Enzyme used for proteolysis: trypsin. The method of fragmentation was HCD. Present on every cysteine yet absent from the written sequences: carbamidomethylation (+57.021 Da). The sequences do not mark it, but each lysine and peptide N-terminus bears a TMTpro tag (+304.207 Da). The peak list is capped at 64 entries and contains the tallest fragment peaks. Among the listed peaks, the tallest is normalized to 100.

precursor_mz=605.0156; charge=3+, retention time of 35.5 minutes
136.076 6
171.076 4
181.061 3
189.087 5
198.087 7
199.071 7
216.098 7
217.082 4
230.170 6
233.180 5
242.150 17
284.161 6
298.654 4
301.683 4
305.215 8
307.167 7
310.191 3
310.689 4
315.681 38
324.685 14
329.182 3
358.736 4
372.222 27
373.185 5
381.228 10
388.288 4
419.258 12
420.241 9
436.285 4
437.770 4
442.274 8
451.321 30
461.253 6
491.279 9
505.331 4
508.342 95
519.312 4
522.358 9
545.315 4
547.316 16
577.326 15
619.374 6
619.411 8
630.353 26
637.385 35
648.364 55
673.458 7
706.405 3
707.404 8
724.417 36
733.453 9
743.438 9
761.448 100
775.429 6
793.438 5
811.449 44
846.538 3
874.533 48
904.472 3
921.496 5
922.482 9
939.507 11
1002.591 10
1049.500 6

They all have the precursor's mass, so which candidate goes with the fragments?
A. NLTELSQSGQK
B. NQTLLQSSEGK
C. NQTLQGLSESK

Candidate B. Number of matched b and y ions: 2 for A, 12 for B and 5 for C.

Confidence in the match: confident, 99%
Peak assignments: 189.087: internal SE-CO, 198.087: internal QS-H2O, 199.071: internal SE-H2O, 216.098: internal QS, 217.082: internal SE, 242.150: internal LQ, 305.215: tag ion, 310.191: y3-H2O++, 329.182: internal LQS, 419.258: b1, 451.321: y1, 461.253: y6-H2O++, 508.342: y2, 547.316: b2, 619.374: y3-H2O, 630.353: b3-H2O, 637.385: y3, 648.364: b3, 706.405: y4-H2O, 724.417: y4, 733.453: a4, 743.438: b4-H2O, 761.448: b4, 793.438: y5-H2O, 811.449: y5, 846.538: a5, 874.533: b5, 921.496: y6-H2O, 922.482: y6-NH3, 939.507: y6, 1002.591: b6